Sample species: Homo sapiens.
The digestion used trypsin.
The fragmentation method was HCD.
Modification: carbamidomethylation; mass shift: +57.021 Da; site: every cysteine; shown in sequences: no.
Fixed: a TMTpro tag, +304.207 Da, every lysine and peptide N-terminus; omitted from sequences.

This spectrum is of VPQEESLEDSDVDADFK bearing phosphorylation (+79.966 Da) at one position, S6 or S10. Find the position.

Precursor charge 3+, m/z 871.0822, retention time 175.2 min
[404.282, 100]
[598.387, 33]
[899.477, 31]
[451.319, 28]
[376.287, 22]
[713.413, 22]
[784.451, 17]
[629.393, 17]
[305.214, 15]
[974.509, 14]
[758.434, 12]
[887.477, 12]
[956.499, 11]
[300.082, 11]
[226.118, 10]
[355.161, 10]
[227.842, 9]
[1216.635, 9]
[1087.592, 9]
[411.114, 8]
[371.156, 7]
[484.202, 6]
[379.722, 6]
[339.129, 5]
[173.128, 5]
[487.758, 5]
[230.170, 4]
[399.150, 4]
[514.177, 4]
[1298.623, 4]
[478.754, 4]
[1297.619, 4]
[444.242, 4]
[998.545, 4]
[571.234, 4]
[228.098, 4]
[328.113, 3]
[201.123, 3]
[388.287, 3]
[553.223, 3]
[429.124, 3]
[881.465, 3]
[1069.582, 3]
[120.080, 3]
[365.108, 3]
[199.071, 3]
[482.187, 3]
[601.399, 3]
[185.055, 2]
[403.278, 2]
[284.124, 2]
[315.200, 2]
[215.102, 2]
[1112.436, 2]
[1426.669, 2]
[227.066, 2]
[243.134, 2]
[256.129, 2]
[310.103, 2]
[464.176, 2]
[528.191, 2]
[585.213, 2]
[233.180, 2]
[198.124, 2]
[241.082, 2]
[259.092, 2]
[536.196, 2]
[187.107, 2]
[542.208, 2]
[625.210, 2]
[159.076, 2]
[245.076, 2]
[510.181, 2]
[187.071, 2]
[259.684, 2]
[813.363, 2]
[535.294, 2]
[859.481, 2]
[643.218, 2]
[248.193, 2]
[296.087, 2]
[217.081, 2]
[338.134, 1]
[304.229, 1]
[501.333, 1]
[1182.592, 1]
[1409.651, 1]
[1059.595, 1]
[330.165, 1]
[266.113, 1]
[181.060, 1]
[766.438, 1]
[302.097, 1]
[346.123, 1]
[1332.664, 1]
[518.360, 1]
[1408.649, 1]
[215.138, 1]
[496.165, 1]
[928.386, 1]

The modified site is S10, giving VPQEESLEDS[Phospho]DVDADFK. The fragment evidence, b6 at 974.509, b7 at 1087.592 and b8 at 1216.635, agrees with S10 but not with S6.

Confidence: 0.99
Peak identities:
451.319	y1
598.387	y2
713.413	y3
784.451	y4
899.477	y5
998.545	y6
404.282	b1
501.333	b2
629.393	b3
758.434	b4
887.477	b5
974.509	b6
1087.592	b7
1216.635	b8
766.438	y4-H2O
881.465	y5-H2O
1182.592	y8-H3PO4
1297.619	y9-H3PO4
1426.669	y10-H3PO4
956.499	b6-H2O
1069.582	b7-H2O
376.287	a1
601.399	a3
859.481	a5
1059.595	a7
159.076	internal DA-CO
173.128	internal SL-CO
187.071	internal DA
187.107	internal DV-CO
198.124	internal PQ-CO
199.071	internal ES-H2O
201.123	internal SL
215.102	internal DV
215.138	internal LE-CO
217.081	internal ES
226.118	internal PQ
227.066	internal ED-H2O
241.082	internal EE-H2O
243.134	internal LE
245.076	internal ED
259.092	internal EE
302.097	internal DAD
328.113	internal EES-H2O
330.165	internal ESL
346.123	internal EES
355.161	internal PQE
484.202	internal PQEE
571.234	internal PQEES
120.080	Imm-F
305.214	cleaved tag
1298.623	y9-H3PO4 isotope